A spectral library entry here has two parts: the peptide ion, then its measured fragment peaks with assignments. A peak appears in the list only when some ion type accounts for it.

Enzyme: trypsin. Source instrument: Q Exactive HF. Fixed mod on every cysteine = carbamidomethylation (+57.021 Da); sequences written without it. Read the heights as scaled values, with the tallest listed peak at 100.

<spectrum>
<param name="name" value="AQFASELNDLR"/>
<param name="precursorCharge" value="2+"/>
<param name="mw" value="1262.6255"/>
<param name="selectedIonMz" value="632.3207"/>
<mz>101.071 102.055 120.081 172.108 175.119 183.076 191.118 199.071 200.103 217.082 219.113 228.134 271.176 288.203 306.146 330.142 343.162 347.171 401.181 403.230 418.210 500.248 517.273 587.796 630.357 759.400 828.417 829.409 846.431 899.451 917.468 1046.526 1047.513 1064.536 1175.572</mz>
<i>3 1 15 7 11 42 7 2 100 2 7 5 1 42 2 4 1 19 3 3 2 2 8 5 16 11 2 2 44 2 41 2 3 68 3</i>
<ion>"Imm-Q" "Imm-E" "Imm-F" "a2" "y1" "b2-NH3" "internal FA-CO" "internal SE-H2O" "b2" "internal SE" "internal FA" "internal LN" "y2-NH3" "y2" "internal FAS" "b3-NH3" "internal LND" "b3" "b4-NH3" "y3" "b4" "y4-NH3" "y4" "y10-H2O^2" "y5" "y6" "y7-H2O" "y7-NH3" "y7" "y8-H2O" "y8" "y9-H2O" "y9-NH3" "y9" "y10-NH3"</ion>
</spectrum>
Estimated confidence: 99%